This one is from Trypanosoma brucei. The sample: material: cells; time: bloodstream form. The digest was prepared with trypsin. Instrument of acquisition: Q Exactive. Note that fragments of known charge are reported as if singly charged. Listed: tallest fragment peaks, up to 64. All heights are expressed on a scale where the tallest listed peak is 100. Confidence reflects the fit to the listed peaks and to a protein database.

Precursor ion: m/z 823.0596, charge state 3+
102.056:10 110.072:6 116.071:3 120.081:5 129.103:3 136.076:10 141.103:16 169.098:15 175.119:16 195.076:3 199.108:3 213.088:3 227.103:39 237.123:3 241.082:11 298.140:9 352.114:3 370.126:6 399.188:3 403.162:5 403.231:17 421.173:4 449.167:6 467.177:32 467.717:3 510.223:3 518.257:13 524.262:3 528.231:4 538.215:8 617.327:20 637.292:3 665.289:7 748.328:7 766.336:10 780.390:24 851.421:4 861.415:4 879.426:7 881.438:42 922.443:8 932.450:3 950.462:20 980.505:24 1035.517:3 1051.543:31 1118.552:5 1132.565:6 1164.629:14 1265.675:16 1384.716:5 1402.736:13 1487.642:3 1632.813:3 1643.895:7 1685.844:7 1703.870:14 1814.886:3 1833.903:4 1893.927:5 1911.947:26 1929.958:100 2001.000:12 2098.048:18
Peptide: [Gln->pyro-Glu]-QEEPAPEATEHTLAVTYVDLDR
Match confidence: confident
Calculated monoisotopic mass: 2466.1551 Da
Bond coverage: 17 of 21
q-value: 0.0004
Organism: Trypanosoma brucei
Precursor neutral mass: 2466.157 Da
Stretches of unproven order: Q1-E2, P6-E7, T9-E10, L20-D21
Fragment annotation:
102.056 10 immonium E
110.072 6 immonium H
116.071 3 ?
120.081 5 ?
129.103 3 ?
136.076 10 immonium Y
141.103 16 PA-CO internal
169.098 15 PA internal
175.119 16 y(1)
195.076 3 ?
199.108 3 EP-CO internal
213.088 3 a(2)
227.103 39 EP internal
237.123 3 ?
241.082 11 b(2)
298.140 9 EPA internal
352.114 3 b(3)-H2O
370.126 6 b(3)
399.188 3 PEAT internal
403.162 5 ?
403.231 17 y(3)
421.173 4 ?
449.167 6 b(4)-H2O
467.177 32 b(4)
467.717 3 ?
510.223 3 a(5)
518.257 13 y(4)
524.262 3 ?
528.231 4 PEATE internal
538.215 8 b(5)
617.327 20 y(5)
637.292 3 ?
665.289 7 PEATEH internal
748.328 7 ?
766.336 10 ?
780.390 24 y(6)
851.421 4 ?
861.415 4 ?
879.426 7 ?
881.438 42 y(7)
922.443 8 ?
932.450 3 ?
950.462 20 ?
980.505 24 y(8)
1035.517 3 ?
1051.543 31 y(9)
1118.552 5 ?
1132.565 6 ?
1164.629 14 y(10)
1265.675 16 y(11)
1384.716 5 y(12)-H2O
1402.736 13 y(12)
1487.642 3 ?
1632.813 3 y(14)
1643.895 7 ?
1685.844 7 y(15)-H2O
1703.870 14 y(15)
1814.886 3 y(16)-H2O
1833.903 4 ?
1893.927 5 ?
1911.947 26 y(17)-H2O
1929.958 100 y(17)
2001.000 12 y(18)
2098.048 18 y(19)